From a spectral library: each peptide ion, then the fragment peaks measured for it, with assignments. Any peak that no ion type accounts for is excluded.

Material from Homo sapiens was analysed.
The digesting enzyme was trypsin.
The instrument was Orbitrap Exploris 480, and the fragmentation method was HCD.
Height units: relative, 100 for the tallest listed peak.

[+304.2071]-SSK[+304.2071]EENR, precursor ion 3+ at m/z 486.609
-----
112.087, 37 Imm-R-NH3
157.109, 9 y1-H2O
158.093, 31 y1-NH3
175.119, 100 y1
272.136, 40 y2-NH3
289.162, 90 y2
305.215, 29 intact tag
392.247, 9 b1
401.178, 6 y3-NH3
418.204, 32 y3
456.294, 9 b3++
461.268, 5 b2-H2O
479.278, 5 b2
520.815, 22 b4++
547.248, 8 y4
585.337, 6 b5++
-----
Est. probability: 99%

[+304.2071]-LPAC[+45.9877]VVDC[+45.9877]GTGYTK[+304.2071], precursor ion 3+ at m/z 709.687
-----
136.076, 40 Imm-Y
141.102, 6 PA-CO internal
169.097, 6 PA internal
215.103, 8 VD internal
305.214, 24 intact tag
318.095, 8 PAC[+45.9877] internal
390.303, 11 a1
418.298, 100 b1
451.320, 37 y1
552.368, 50 y2
586.388, 45 b3
707.391, 7 a4
715.431, 13 y3
735.385, 98 b4
772.451, 13 y4
834.454, 36 b5
930.523, 7 y6
933.523, 6 b6
-----
Est. probability: 99%

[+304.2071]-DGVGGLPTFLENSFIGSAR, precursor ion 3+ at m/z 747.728
-----
120.081, 72 Imm-F
143.118, 11 GL-CO internal
171.113, 24 GL internal
175.119, 19 y1
181.097, 48 PT-H2O internal
199.108, 18 PT internal
328.166, 24 PTF-H2O internal
346.176, 14 PTF internal
390.210, 14 y4
420.241, 16 b1
477.263, 25 b2
576.331, 22 b3
633.353, 14 b4
650.362, 17 y6
690.375, 100 b5
775.464, 39 a6
803.455, 78 b6
851.439, 44 y8
980.485, 56 y9
1093.566, 15 y10
-----
Est. probability: 99%

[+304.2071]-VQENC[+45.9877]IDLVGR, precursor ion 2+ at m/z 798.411
-----
112.087, 7 Imm-R-NH3
158.093, 7 y1-NH3
175.119, 44 y1
215.114, 8 y2-NH3
232.141, 14 y2
305.215, 34 intact tag
314.183, 5 y3-NH3
376.288, 15 a1
378.116, 6 C[+45.9877]ID internal
404.283, 26 b1
444.293, 100 y4
532.342, 14 b2
542.293, 7 y5-NH3
661.384, 11 b3
775.430, 13 b4
821.401, 9 y7
924.425, 15 b5
935.446, 18 y8
1064.486, 5 y9
1152.533, 11 b7
1192.548, 16 y10
-----
Est. probability: 99%

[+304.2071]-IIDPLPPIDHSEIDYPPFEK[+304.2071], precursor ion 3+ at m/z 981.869
-----
110.072, 22 Imm-H
136.076, 17 Imm-Y
225.099, 10 HS internal
305.215, 28 intact tag
308.198, 9 PLP internal
326.171, 10 IDP internal
390.304, 19 a1
418.299, 34 b1
423.224, 50 DPLP internal
451.322, 19 y1
531.384, 20 b2
560.281, 11 PPIDH internal
580.363, 12 y2
646.410, 100 b3
647.315, 18 PPIDHS internal
727.431, 22 y3
743.464, 25 b4
816.456, 9 b12++
824.484, 30 y4
828.552, 15 a5
856.549, 57 b5
921.536, 60 y5
1084.606, 10 y6
-----
Est. probability: 99%